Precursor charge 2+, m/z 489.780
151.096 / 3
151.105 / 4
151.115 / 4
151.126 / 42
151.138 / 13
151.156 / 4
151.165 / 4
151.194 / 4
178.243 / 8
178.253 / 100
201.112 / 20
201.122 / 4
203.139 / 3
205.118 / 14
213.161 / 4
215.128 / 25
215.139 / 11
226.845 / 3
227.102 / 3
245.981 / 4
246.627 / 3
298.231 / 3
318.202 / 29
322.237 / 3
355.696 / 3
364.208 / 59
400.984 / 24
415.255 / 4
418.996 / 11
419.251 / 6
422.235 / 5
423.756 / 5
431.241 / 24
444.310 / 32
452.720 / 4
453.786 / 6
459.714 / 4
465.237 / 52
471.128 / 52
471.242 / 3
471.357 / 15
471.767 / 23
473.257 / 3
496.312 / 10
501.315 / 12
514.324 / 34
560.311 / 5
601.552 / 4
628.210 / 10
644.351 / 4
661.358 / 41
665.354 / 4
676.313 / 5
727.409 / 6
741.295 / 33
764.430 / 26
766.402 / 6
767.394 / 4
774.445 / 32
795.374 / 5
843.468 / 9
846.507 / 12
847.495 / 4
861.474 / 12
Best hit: VLTTVM(ox)ISV 0.99
PTMs: oxidation on M6; Share of listed intensity explained: 27%; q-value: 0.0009; Neutral mass: 977.545 Da
Labelled peaks: 205.118 = y2, 213.161 = b2, 318.202 = y3, 415.255 = b4, 465.237 = y4, 496.312 = b5-H2O, 514.324 = b5, 661.358 = b6, 665.354 = y6, 766.402 = y7, 774.445 = b7, 843.468 = b8-H2O, 861.474 = b8

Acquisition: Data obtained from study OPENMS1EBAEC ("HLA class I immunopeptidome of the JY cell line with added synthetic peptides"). The origin of the sample is Homo sapiens. Recorded for this sample: strain: JY cell line. The peptides were not produced by a protease digestion step. The data were collected using CID fragmentation.